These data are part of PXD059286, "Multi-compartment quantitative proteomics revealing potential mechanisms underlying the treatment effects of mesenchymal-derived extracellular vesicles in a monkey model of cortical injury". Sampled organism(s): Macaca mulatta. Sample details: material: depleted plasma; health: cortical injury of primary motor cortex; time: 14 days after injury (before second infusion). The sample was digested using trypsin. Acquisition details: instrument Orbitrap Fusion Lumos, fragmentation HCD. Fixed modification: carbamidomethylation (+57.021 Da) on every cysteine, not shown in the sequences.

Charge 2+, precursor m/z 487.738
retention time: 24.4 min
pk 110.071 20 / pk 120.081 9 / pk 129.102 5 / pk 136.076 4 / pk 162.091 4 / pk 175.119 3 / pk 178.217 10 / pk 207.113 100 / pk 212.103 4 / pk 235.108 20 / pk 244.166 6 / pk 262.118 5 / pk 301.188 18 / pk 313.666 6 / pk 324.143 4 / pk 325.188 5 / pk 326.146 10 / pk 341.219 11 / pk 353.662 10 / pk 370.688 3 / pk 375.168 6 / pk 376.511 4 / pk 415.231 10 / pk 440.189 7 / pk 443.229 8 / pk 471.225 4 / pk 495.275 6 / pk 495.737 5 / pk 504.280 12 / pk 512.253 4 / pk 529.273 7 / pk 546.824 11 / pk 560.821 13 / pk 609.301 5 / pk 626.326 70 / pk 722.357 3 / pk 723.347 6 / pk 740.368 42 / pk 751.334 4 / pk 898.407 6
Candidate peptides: {"SFNPNNPGK": "secure, 99%"}
Molecular formula: C42H63N13O14
Calculated mass: 973.4617 Da
Matched intensity: 67%
Backbone bonds with an ion: 5 of 8
Taxon: Macaca mulatta
Measured neutral mass: 973.461 Da
Fragment matches:
120.081	immonium F
129.102	y1-H2O
207.113	a2
212.103	NP internal
235.108	b2
262.118	FN internal
301.188	y3
313.666	y6++
326.146	NPN internal
370.688	y7++
415.231	y4
440.189	NPNN internal
529.273	y5
609.301	y6-NH3
626.326	y6
723.347	y7-NH3
740.368	y7